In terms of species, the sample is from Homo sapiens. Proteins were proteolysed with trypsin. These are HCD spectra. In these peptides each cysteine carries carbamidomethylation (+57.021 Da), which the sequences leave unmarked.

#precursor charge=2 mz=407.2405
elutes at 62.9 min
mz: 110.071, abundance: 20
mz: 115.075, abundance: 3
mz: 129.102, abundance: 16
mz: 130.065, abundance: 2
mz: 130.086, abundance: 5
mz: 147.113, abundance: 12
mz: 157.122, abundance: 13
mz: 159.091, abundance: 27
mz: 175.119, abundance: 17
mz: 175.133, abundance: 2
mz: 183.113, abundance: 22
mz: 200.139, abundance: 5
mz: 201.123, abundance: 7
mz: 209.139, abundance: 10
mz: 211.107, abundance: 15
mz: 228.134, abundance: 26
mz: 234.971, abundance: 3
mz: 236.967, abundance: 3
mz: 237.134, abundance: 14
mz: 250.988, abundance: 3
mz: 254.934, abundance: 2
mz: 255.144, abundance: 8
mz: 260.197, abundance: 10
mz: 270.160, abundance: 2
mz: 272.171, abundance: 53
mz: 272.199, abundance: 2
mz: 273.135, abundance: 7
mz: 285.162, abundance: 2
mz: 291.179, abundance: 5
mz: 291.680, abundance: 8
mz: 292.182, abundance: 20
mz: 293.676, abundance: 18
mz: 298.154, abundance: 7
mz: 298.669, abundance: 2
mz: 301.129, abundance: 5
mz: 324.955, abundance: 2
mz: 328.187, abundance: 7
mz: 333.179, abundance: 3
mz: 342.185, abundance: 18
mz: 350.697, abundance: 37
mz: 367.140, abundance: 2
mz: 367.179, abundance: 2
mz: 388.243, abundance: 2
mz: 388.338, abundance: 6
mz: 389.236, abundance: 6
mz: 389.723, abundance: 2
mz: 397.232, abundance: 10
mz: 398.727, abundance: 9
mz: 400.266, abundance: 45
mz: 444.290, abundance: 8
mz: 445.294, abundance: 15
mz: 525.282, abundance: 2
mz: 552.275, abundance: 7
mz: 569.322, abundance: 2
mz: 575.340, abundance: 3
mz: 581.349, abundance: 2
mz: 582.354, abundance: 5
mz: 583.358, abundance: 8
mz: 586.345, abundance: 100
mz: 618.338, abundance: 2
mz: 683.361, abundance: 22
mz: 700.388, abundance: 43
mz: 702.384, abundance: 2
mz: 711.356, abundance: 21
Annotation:
m/z 175.119: y1
m/z 272.171: y2
m/z 400.266: y3
m/z 586.345: y4
m/z 293.676: y4^2+
m/z 700.388: y5
m/z 350.697: y5^2+
m/z 228.134: b2
m/z 255.144: y2-17
m/z 569.322: y4-17
m/z 285.162: y4-17^2+
m/z 683.361: y5-17
m/z 342.185: y5-17^2+
m/z 211.107: b2-17
m/z 525.282: b4-17
m/z 200.139: a2
m/z 398.727: prec-17^2+
m/z 273.135: int. NW-28
m/z 301.129: int. NW
m/z 159.091: immonium W
Candidate peptides:
1. LNWKPR (firm, 99%)
Molecular formula: C38H60N12O8 | Mass error: +0.9 ppm | Bond coverage: 5 of 5 | Protein: GDP-mannose 4,6 dehydratase (GMDS, O60547) | Location: 343-348 | Taxon: Homo sapiens